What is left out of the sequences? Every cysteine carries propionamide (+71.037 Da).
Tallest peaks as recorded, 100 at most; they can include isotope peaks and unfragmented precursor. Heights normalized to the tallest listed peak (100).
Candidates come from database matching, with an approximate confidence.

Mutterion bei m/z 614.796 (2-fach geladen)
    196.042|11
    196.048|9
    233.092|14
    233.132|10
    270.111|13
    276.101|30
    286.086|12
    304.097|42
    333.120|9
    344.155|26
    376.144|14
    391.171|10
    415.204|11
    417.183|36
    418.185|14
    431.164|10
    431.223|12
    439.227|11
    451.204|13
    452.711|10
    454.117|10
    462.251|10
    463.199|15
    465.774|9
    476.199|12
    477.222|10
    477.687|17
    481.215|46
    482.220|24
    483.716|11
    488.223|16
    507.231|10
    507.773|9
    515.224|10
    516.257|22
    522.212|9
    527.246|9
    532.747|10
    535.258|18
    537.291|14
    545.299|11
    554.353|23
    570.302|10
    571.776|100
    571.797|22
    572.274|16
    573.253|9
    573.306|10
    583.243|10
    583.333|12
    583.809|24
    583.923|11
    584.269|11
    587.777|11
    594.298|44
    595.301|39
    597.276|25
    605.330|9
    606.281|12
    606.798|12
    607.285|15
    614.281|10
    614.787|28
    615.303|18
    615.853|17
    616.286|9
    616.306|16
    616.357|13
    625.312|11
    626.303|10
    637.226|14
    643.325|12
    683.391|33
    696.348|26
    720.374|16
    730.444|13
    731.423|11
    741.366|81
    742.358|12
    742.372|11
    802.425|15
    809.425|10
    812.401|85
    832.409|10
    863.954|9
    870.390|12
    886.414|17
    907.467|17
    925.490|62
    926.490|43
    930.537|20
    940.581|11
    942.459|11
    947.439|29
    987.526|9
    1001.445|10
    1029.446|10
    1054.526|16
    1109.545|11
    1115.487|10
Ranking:
1. CELAFLHTSH [0.99]
Theoretical neutral mass: 1227.5706 Da
Protein match: Methanethiol oxidase (SELENBP1, Q13228)
Residues: 131-140
Observed mass: 1227.577 Da
Peptide ends: one end was not made by the enzyme
Explained peaks: 344.155 y3, 481.215 y4, 594.298 y5, 741.366 y6, 812.401 y7, 925.490 y8, 1054.526 y9, 304.097 b2, 417.183 b3, 488.223 b4, 463.199 y4-H2O, 907.467 y8-H2O, 286.086 b2-H2O, 276.101 a2, 606.281 p-NH3(2+), 614.787 p(2+), 439.227 int LHTS, 418.185 b3+i, 482.220 y4+i, 742.372 y6+i, 926.490 y8+i

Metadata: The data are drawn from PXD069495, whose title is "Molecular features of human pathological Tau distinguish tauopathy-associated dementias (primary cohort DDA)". Material from Homo sapiens was analysed. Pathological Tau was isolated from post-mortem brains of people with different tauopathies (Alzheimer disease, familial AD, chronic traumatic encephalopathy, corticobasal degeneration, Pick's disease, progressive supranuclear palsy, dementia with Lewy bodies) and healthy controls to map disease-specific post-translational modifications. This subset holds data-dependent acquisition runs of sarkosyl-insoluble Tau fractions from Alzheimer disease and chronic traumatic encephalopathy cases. Recorded for this sample: material: cerebral cortex; clinical group: chronic traumatic encephalopathy; extract: sarkosyl-insoluble fraction. The digest was prepared with trypsin. MS/MS acquired on timsTOF Pro.